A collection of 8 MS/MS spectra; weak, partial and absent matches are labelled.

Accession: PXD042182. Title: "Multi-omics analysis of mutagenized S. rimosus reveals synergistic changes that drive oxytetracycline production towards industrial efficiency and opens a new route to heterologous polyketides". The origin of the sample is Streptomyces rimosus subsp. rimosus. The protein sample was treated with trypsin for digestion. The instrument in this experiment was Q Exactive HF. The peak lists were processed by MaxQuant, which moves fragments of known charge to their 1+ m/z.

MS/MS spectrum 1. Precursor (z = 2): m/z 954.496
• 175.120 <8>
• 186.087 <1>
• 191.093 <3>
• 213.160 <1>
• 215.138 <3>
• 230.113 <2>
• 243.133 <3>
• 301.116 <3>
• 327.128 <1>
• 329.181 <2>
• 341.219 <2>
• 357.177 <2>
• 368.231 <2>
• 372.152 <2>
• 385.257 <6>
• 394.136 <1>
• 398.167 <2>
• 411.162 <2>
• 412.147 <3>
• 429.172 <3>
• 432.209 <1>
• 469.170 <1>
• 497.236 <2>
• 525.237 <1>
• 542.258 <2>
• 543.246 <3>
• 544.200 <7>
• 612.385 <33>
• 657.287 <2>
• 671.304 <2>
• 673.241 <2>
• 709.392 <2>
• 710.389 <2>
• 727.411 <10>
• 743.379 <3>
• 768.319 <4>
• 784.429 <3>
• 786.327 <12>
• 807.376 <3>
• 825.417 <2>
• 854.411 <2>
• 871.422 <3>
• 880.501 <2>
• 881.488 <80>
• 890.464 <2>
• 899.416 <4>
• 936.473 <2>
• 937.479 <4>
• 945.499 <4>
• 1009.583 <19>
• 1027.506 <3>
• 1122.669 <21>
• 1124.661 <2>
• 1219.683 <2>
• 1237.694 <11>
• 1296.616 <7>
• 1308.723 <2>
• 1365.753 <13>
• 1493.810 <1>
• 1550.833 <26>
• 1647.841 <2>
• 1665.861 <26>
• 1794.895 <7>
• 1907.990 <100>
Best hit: no peptide assigned

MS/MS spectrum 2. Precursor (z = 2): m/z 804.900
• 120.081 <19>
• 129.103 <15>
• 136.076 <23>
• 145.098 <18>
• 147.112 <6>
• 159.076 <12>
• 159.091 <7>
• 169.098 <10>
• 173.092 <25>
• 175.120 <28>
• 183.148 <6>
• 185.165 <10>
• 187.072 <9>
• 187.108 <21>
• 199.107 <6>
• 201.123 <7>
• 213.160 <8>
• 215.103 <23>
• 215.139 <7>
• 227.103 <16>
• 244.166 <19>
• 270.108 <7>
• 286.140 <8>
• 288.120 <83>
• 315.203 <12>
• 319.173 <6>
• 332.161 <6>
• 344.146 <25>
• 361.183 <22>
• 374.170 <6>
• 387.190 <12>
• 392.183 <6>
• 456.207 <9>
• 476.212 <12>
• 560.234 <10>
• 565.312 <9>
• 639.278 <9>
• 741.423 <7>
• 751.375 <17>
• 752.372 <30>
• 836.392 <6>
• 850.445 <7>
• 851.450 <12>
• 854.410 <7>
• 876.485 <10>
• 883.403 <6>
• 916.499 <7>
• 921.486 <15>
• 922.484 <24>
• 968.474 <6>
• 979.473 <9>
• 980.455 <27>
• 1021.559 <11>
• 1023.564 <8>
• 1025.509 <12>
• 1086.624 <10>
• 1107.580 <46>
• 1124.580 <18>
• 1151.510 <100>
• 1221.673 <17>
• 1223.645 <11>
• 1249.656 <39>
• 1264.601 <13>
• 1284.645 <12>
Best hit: no peptide assigned

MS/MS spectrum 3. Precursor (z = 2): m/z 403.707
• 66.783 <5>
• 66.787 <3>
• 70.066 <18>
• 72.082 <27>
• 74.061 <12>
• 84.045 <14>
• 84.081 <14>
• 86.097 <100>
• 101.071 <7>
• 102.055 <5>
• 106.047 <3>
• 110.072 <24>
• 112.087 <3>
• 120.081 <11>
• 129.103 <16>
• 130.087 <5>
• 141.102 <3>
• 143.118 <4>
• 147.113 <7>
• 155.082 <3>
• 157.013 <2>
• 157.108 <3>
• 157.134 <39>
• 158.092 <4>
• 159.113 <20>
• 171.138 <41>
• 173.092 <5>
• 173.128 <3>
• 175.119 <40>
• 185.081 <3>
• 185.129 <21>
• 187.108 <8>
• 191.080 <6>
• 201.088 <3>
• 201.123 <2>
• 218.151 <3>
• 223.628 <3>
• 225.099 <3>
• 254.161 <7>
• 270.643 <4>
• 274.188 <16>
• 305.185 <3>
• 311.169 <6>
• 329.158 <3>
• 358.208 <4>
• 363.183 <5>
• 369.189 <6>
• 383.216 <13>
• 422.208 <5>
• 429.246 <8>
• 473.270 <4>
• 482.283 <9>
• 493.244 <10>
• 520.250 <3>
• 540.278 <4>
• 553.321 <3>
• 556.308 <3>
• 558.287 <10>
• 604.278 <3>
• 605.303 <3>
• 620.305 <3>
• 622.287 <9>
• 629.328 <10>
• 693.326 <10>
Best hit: LAEAGM(+15.99)AK
Certainty: very likely
Chemical formula: C33H59N9O12S
Calculated mass: 805.4004 Da
Backbone bonds with an ion: 6 of 7
Protein: Fructose-bisphosphate aldolase (fba2, A0ABY3Z4Z8)
Protein positions: 316-323
Fragment assignments: immonium L/I at 86.097; a2 at 157.134; b2 at 185.129; y1-H2O at 129.103; immonium E-H2O at 84.045; immonium K-NH3 at 84.081; y7-CH4SO at 629.328; y5 at 493.244; y6-CH4SO at 558.287; y7 at 693.326; y6 at 622.287; y5-CH4SO at 429.246; y1 at 147.113; y4 at 422.208; immonium E at 102.055; y1-NH3 at 130.087; y4-CH4SO at 358.208; y6-H2O at 604.278; y2 at 218.151; y2-NH3 at 201.123

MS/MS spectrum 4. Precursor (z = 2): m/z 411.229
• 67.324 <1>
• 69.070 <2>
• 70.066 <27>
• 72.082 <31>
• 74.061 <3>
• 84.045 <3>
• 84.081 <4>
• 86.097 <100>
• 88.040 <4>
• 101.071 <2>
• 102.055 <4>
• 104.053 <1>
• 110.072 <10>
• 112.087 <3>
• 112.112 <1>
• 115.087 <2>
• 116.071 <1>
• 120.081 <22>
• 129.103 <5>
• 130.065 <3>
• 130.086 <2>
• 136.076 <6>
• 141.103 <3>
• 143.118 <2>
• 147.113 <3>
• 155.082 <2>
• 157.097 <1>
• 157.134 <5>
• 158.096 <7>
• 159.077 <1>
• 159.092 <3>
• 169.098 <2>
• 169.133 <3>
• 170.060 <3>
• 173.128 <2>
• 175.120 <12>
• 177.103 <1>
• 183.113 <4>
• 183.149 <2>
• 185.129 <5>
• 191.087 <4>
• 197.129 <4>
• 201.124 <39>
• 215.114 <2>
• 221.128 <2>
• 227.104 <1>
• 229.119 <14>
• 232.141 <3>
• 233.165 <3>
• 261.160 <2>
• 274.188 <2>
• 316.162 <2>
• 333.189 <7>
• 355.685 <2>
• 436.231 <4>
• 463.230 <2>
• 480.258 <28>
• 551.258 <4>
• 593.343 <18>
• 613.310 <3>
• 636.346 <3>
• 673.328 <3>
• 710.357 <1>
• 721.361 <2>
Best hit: DLIFTGR
Certainty: likely
Fragment assignments: immonium L/I at 86.097; a2 at 201.124; y4 at 480.258; immonium F at 120.081; y5 at 593.343; b2 at 229.119; y1 at 175.120; y3 at 333.189; a1 at 88.040; immonium T at 74.061; IF-CO internal at 233.165; immonium R-NH3 at 112.087; y2 at 232.141; y3-NH3 at 316.162; y2-NH3 at 215.114; y4-NH3 at 463.230; IF internal at 261.160; TG internal at 159.077

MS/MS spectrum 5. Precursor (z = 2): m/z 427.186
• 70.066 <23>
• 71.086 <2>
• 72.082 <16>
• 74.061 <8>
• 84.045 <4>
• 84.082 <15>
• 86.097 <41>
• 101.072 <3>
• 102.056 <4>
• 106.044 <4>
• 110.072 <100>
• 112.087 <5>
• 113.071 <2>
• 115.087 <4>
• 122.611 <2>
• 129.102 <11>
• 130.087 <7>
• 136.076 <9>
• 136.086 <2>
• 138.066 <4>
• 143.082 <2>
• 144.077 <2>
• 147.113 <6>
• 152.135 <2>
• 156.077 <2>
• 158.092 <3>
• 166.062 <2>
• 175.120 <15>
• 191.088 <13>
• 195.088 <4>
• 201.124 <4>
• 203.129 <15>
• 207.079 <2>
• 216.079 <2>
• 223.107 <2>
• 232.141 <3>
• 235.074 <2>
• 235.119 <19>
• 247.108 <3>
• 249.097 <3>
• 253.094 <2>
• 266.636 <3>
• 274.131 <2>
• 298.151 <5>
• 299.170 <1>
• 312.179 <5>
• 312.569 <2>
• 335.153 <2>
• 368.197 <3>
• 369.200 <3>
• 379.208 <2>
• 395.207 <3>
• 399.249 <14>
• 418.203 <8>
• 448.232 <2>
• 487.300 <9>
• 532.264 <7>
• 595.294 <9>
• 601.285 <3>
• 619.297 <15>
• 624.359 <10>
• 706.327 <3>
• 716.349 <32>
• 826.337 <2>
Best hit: M(+15.99)SGNLC(+57.02)R
Certainty: likely
Fragment assignments: immonium L/I at 86.097; y1 at 175.120; y5 at 619.297; immonium R-NH3 at 112.087; y1-NH3 at 158.092; y6 at 706.327; y3 at 448.232; b2 at 235.074; y2 at 335.153; a2 at 207.079

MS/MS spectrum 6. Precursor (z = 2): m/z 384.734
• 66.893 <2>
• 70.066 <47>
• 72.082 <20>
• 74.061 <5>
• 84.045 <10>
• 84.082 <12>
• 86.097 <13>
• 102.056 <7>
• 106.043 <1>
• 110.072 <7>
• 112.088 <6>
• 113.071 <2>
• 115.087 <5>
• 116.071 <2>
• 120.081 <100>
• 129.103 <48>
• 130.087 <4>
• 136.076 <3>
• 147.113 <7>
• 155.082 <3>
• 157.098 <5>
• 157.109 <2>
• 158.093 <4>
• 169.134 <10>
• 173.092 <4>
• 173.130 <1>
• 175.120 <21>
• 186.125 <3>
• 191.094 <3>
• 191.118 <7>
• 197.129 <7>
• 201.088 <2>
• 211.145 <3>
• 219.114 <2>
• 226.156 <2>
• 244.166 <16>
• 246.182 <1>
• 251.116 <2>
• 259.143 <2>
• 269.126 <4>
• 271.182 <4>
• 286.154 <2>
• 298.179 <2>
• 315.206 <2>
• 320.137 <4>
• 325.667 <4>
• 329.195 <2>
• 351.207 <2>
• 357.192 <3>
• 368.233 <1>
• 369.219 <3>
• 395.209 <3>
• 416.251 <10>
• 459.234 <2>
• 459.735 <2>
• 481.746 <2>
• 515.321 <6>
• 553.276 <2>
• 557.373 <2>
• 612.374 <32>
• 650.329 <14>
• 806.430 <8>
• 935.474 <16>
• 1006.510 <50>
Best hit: GVPVTAPK
Certainty: very likely
Chemical formula: C35H61N9O10
Calculated mass: 767.4541 Da
Backbone bonds with an ion: 6 of 7
Protein: Actinorhodin polyketide putative beta-ketoacyl synthase 2 (SRIMR7_02400, A0ABY3YSM7)
Protein positions: 338-345
Fragment assignments: a2 at 129.103; immonium P at 70.066; y6 at 612.374; immonium V at 72.082; y2 at 244.166; immonium K-NH3 at 84.082; y4 at 416.251; y1 at 147.113; y5 at 515.321; immonium T at 74.061; b2 at 157.098; y1-NH3 at 130.087; a3 at 226.156; y3 at 315.206; y3-NH3 at 298.179

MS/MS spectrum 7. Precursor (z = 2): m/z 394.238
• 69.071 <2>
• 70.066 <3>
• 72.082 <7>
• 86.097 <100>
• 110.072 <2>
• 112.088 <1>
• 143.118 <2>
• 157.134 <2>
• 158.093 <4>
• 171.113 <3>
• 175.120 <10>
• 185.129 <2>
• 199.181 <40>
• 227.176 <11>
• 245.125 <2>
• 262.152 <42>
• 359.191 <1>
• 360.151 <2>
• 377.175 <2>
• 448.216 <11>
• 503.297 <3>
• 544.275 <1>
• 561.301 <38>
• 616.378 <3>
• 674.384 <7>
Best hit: IIIADSR
Certainty: near certain
Chemical formula: C34H62N10O11
Calculated mass: 786.4600 Da
Backbone bonds with an ion: 6 of 6
Protein: Small ribosomal subunit protein bS16 (rpsP, A0ABY3YXC1)
Protein positions: 20-26
Fragment assignments: immonium L/I at 86.097; y2 at 262.152; a2 at 199.181; y5 at 561.301; b2 at 227.176; y4 at 448.216; y1 at 175.120; y6 at 674.384; y1-NH3 at 158.093; IA-CO internal at 157.134; y3 at 377.175; y2-NH3 at 245.125; IA internal at 185.129; y3-NH3 at 360.151; immonium R-NH3 at 112.088; y5-NH3 at 544.275

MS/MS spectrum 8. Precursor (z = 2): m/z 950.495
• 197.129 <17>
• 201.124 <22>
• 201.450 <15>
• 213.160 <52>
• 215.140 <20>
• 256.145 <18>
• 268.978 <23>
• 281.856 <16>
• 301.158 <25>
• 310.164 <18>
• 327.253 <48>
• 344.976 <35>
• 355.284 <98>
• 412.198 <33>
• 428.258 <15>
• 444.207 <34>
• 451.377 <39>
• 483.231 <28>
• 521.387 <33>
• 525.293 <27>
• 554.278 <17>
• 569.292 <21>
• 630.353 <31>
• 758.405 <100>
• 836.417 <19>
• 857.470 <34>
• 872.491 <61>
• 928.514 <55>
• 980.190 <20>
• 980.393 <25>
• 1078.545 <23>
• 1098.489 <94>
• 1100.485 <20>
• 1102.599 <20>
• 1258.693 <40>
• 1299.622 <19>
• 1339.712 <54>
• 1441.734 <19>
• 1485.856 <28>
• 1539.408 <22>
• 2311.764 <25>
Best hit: no reliable match